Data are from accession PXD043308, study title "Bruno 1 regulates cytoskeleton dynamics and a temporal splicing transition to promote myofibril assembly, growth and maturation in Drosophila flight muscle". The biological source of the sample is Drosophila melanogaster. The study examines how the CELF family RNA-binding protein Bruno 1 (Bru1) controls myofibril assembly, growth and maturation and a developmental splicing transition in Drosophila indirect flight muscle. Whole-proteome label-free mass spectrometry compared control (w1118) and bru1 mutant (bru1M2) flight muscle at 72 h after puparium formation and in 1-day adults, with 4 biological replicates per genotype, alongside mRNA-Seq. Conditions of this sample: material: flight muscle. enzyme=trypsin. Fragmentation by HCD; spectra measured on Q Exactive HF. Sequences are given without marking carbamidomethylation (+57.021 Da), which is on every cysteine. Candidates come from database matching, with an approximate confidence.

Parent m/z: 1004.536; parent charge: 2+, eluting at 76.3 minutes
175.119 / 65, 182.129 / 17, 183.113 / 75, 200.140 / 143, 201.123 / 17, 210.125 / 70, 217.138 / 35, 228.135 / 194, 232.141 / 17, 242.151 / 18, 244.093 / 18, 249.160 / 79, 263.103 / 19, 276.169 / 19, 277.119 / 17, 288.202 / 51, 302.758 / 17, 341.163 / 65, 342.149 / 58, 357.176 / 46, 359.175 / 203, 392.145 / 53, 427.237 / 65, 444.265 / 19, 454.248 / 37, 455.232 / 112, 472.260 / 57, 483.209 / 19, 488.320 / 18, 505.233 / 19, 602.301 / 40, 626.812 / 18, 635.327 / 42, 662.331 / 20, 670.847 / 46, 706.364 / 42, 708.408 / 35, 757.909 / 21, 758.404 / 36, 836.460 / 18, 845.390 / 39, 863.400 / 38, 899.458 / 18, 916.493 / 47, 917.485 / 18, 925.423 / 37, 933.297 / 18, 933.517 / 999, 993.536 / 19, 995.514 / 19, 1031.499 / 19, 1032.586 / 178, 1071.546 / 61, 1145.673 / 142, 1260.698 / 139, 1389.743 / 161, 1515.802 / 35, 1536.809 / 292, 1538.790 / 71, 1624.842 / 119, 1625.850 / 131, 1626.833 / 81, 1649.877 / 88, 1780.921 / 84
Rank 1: QVMIFEDLVPQGYTVIR (prob. 0.99)
Mods: none; Formula: C92H146N22O26S; Calculated monoisotopic mass: 2007.0499 Da; Intensity explained: 74%; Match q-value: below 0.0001; Observed mass: 2007.057 Da
Fragment ions: [(175.12, "y1"), (288.20, "y2"), (488.32, "y4"), (708.41, "y6"), (836.46, "y7"), (933.52, "y8"), (1032.59, "y9"), (1145.67, "y10"), (1260.70, "y11"), (1389.74, "y12"), (1536.81, "y13"), (1649.88, "y14"), (1780.92, "y15"), (228.14, "b2"), (359.18, "b3"), (472.26, "b4"), (863.40, "b7"), (916.49, "y8-NH3"), (210.13, "b2-H2O"), (341.16, "b3-H2O"), (342.15, "b3-NH3"), (454.25, "b4-H2O"), (455.23, "b4-NH3"), (602.30, "b5-NH3"), (845.39, "b7-H2O"), (200.14, "a2"), (444.27, "a4"), (183.11, "internal-TV-H2O"), (201.12, "internal-TV"), (277.12, "internal-FE"), (392.15, "internal-FED"), (505.23, "internal-IFED")]